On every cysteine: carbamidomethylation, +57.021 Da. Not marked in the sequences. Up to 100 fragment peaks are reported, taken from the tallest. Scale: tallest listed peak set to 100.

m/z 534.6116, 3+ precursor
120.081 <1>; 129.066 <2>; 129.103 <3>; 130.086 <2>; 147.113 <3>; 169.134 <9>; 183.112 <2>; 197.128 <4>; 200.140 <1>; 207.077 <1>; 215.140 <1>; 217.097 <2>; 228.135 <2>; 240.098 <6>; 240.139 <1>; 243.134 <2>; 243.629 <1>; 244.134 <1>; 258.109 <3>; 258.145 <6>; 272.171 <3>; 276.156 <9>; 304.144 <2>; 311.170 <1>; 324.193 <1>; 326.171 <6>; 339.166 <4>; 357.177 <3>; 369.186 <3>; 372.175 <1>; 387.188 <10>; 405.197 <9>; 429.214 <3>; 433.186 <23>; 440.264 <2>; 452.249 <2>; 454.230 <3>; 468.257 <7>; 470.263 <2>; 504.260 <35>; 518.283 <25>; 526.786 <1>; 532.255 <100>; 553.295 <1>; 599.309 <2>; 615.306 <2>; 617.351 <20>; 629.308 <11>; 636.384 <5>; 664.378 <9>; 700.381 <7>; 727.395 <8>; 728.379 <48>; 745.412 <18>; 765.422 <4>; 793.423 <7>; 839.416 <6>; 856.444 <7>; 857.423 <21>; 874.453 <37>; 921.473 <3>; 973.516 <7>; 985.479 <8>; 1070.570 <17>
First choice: RM(+15.99)EVPVEQVLEEK
ID confidence: high
Formula: C68H116N18O24S | Theoretical neutral mass: 1600.8131 Da | Error: -0.1 ppm | Share of listed intensity explained: 93% | Bonds covered: 11 of 12 | Protein: Heterogeneous nuclear ribonucleoprotein U-like protein 1 (LOC113505054, A0A7E5WSU1) | Position in protein: 607-619 | Taxon: Trichoplusia ni | Residues whose order the peaks leave open: R1-M2
Assignments:
  147.11 y1
  276.16 y2
  405.20 y3
  518.28 y4
  617.35 y5
  745.41 y6
  874.45 y7
  973.52 y8
  1070.57 y9
  304.14 b2
  433.19 b3
  217.10 b3 2+
  532.26 b4
  629.31 b5
  728.38 b6
  857.42 b7
  429.21 b7 2+
  985.48 b8
  129.10 y1-H2O
  130.09 y1-NH3
  258.15 y2-H2O
  387.19 y3-H2O
  727.40 y6-H2O
  856.44 y7-H2O
  526.79 y9-H2O 2+
  369.19 b3-CH4SO
  468.26 b4-CH4SO
  664.38 b6-CH4SO
  793.42 b7-CH4SO
  839.42 b7-H2O
  504.26 a4
  700.38 a6
  169.13 int. VP-CO
  197.13 int. VP
  200.14 int. QV-CO
  215.14 int. LE-CO
  228.14 int. QV
  240.10 int. EQ-H2O
  243.13 int. LE
  258.11 int. EQ
  326.17 int. EVP
  339.17 int. VEQ-H2O
  357.18 int. VEQ
  372.18 int. LEE
  454.23 int. PVEQ
  470.26 int. EQVL
  553.30 int. PVEQV

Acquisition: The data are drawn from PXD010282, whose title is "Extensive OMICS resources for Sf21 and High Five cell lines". Species listed for the study: Spodoptera frugiperda and Trichoplusia ni. Experimental condition: strain: High Five; material: cells; extract: tryptic peptides, high pH reversed-phase prefractionated; method: MaxQuant Andromeda peak list, HCD FTMS. For digestion, trypsin was used. The peak lists were processed by MaxQuant, which moves fragments of known charge to their 1+ m/z.